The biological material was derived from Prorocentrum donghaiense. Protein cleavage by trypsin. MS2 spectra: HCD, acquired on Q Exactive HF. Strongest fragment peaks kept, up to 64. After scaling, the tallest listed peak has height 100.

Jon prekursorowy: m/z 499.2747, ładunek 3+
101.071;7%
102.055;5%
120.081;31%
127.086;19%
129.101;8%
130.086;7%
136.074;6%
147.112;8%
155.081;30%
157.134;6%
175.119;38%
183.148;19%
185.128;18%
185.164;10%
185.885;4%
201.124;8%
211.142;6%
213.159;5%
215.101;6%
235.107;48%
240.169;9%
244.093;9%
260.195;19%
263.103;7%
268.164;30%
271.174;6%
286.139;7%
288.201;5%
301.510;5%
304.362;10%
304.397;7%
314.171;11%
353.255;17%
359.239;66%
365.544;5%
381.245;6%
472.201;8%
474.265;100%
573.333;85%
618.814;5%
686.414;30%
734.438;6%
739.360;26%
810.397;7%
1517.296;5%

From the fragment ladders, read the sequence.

The 3+ precursor ion, m/z 499.2747, has neutral mass 1494.802 Da.

y series from the C-terminal end, starting value H2O + H+ (19.018):
y1 175.119: +156.101 = R
y2 288.201: +113.082 = L/I
y3 359.239: +71.038 = A
y4 474.265: +115.026 = D
y5 573.333: +99.068 = V
y6 686.414: +113.081 = L/I
MH+ - last y ion: 809.40 = a gap, left open

The b-ion series, read from the N-terminus, with a start of 1.007 (one proton):
b2 155.081: +154.074 = a gap (could be G + P, in either order)
b3 268.164: +113.083 = L/I
b4 381.245: +113.081 = L/I
b? 739.360: +358.115 = a gap, left open
b? 810.397: +71.037 = A

Result: [154.074]LL[358.115]ALVDALR, incomplete where a mass is shown. Read L as L or I.

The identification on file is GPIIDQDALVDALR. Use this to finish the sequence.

The gap of 154.074 is GP, calculated 154.074.
The gap of 358.115 is DQD, calculated 358.112.
Calculated mass 1494.804 Da; observed 1494.802 Da.

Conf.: very strong
Fragment annotation: immonium Q 101.071, a_2 127.086, b_2 155.081, internal-AL-CO 157.134, y_1 175.119, internal-PI-CO 183.148, internal-AL 185.128, internal-LV-CO 185.164, internal-PI 211.142, internal-LV 213.159, internal-VD 215.101, a_3 240.169, internal-DQ 244.093, b_3 268.164, y_2-NH3 271.174, internal-VDA 286.139, y_2 288.201, a_4 353.255, y_3 359.239, b_4 381.245, internal-IDQD 472.201, y_4 474.265, y_5 573.333, y_6 686.414, b_7 739.360, b_8 810.397